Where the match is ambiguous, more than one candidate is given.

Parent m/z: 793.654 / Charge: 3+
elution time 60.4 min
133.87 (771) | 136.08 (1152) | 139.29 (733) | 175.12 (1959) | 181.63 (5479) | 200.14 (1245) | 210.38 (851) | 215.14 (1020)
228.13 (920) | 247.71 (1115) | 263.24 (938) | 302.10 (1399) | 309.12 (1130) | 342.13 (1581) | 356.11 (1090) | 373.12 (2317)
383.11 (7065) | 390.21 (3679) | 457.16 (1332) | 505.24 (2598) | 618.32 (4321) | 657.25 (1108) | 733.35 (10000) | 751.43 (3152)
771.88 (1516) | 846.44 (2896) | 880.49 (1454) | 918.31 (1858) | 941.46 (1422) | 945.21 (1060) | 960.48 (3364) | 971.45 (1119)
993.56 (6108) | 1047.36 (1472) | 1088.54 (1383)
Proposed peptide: EM(ox)NPEDDAEEDGANIDLDSQR
Certainty: high, 99%
Share of listed intensity explained: 50%
Bond coverage: 10 of 20
Neutral mass: 2377.940 Da
Specificity: one end was not made by the enzyme
Stretches of unproven order: E1-A8, E10-D11, G12-A13, S19-Q20
Fragment ions:
733.35: y6
618.32: y5
390.21: y3
960.48: y8
846.44: y7
505.24: y4
373.12: b3-H2O
175.12: y1
918.31: b8
342.13: int. PED
1047.36: b9
302.10: int. DDA
1088.54: y10
457.16: int. PEDD

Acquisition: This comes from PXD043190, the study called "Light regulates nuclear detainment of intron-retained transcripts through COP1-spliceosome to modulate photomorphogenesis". The biological material was derived from Arabidopsis thaliana. The sample: genotype: DCS1 overexpression (YFP tag); treatment: immunoprecipitation bait DCS1 (YFP tag). Digestion of the proteins employed trypsin. Setup: Orbitrap Fusion, HCD.